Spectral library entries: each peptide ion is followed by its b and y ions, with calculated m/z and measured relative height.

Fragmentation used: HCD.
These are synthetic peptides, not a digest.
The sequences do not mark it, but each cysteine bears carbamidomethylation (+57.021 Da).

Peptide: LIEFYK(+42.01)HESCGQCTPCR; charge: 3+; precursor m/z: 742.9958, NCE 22
227.175 17 b2
347.144 1 y5^2+
356.218 6 b3
432.202 10 y3
439.684 1 y7^2+
519.699 1 y8^2+
533.250 6 y4
675.313 1 b10^2+
693.281 9 y5
696.266 5 y11^2+
767.853 9 b12^2+
781.319 8 y12^2+
821.339 1 y6
847.869 5 b13^2+
862.851 14 y13^2+
878.361 6 y7
898.393 3 b14^2+
936.385 29 y14^2+
1000.906 100 y15^2+
1057.448 8 y16^2+

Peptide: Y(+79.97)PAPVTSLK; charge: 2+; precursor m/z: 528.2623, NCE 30
147.113 5 y1
260.197 2 y2
322.703 18 y6^2+
341.090 48 b2
347.229 5 y3
358.221 6 y7^2+
406.747 36 y8^2+
412.127 12 b3
448.277 10 y4
509.180 1 b4
547.345 6 y5
608.248 1 b5
644.398 100 y6
715.435 36 y7
812.488 7 y8

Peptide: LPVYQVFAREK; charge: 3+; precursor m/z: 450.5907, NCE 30
147.113 15 y1
211.144 11 b2
276.155 6 y2
310.213 6 b3
325.685 11 y5^2+
432.257 6 y3
439.248 8 y7^2+
473.276 2 b4
503.294 41 y4
520.780 74 y8^2+
570.314 55 y9^2+
601.334 8 b5
602.330 5 b10^2+
618.840 100 y10^2+
650.362 86 y5
700.403 2 b6
749.430 54 y6
877.489 29 y7
1040.552 41 y8
1139.621 2 y9

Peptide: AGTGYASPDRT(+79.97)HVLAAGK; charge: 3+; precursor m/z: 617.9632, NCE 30
129.066 12 b2
147.113 14 y1
204.134 13 y2
230.114 17 b3
275.171 20 y3
287.135 7 b4
346.208 20 y4
450.198 3 b5
459.293 19 y5
516.771 8 y9^2+
558.361 7 y6
622.811 36 y11^2+
666.327 46 y12^2+
695.420 8 y7
701.846 100 y13^2+
783.377 55 y14^2+
789.359 10 b15^2+
811.888 73 y15^2+
853.388 7 b17^2+
862.412 20 y16^2+
890.923 15 y17^2+

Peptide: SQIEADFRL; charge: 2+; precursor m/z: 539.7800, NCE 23
216.098 94 b2
288.203 3 y2
329.182 20 b3
432.235 7 y7^2+
435.271 12 y3
458.225 7 b4
474.233 5 b8^2+
496.264 2 y8^2+
529.262 2 b5
550.298 9 y4
621.336 26 y5
644.289 2 b6
750.378 63 y6
863.462 100 y7

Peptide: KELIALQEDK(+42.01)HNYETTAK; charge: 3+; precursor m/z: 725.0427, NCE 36
147.113 100 y1
218.150 70 y2
258.145 27 b2
319.198 27 y3
371.229 22 b3
420.245 51 y4
482.230 27 y8^2+
484.313 19 b4
549.288 19 y5
555.350 22 b5
567.283 19 y9^2+
712.351 49 y6
809.889 22 y13^2+
826.394 46 y7
845.408 62 y14^2+
963.453 65 y8
1133.559 16 y9
1248.585 51 y10
1377.628 49 y11
1505.687 19 y12

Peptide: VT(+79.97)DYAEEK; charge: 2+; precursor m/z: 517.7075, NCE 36
147.113 36 y1
276.155 89 y2
281.090 3 b2
405.198 43 y3
476.235 95 y4
639.298 100 y5
754.325 50 y6

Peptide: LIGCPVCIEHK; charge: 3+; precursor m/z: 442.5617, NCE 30
147.113 12 y1
227.175 15 b2
284.172 20 y2
413.214 9 y3
441.729 74 y7^2+
444.228 9 b4
521.744 10 y8^2+
526.298 11 y4
541.280 2 b5
550.255 8 y9^2+
606.797 3 y10^2+
686.329 45 y5
785.397 13 y6
882.450 100 y7
1099.502 3 y9

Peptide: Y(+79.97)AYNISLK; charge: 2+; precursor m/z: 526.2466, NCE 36
147.113 55 y1
260.197 31 y2
315.074 31 b2
347.229 100 y3
369.213 1 y6^2+
460.313 37 y4
478.137 6 b3
574.356 50 y5
592.180 4 b4
705.264 2 b5
737.419 67 y6
808.456 26 y7

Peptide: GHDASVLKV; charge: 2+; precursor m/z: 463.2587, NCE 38
118.086 4 y1
195.088 100 b2
246.181 46 y2
310.115 55 b3
359.265 8 y3
381.152 34 b4
458.334 1 y4
468.184 41 b5
545.366 1 y5
567.252 38 b6
616.403 3 y6
680.336 7 b7
731.430 4 y7

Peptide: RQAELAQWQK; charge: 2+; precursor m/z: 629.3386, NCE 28
147.113 22 y1
275.171 20 y2
285.167 2 b2
299.669 1 b5^2+
335.188 9 b6^2+
356.204 2 b3
399.217 6 b7^2+
461.251 23 y3
485.247 12 b4
492.257 9 b8^2+
556.286 5 b9^2+
589.309 6 y4
598.331 20 b5
660.346 6 y5
669.368 34 b6
773.430 4 y6
797.426 100 b7
973.510 1 y8
983.506 44 b8
1101.569 3 y9
1111.564 28 b9

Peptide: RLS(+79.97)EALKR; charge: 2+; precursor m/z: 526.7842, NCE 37
175.119 100 y1
270.192 16 b2
303.214 7 y2
416.298 5 y3
566.233 1 b4
616.378 17 y5
637.271 3 b5
750.355 1 b6

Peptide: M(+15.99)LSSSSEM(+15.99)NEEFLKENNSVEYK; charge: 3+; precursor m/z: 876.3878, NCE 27
147.113 5 y1
261.127 57 b2
310.176 21 y2
348.159 16 b3
439.219 11 y3
555.775 5 y9^2+
625.319 4 y5
750.372 5 y12^2+
853.405 7 y7
945.433 14 y15^2+
982.448 14 y8
1009.954 9 y16^2+
1053.470 18 y17^2+
1096.986 20 y18^2+
1110.543 17 y9
1140.502 43 y19^2+
1184.018 100 y20^2+
1223.627 10 y10
1240.560 7 y21^2+
1370.695 5 y11
1499.738 7 y12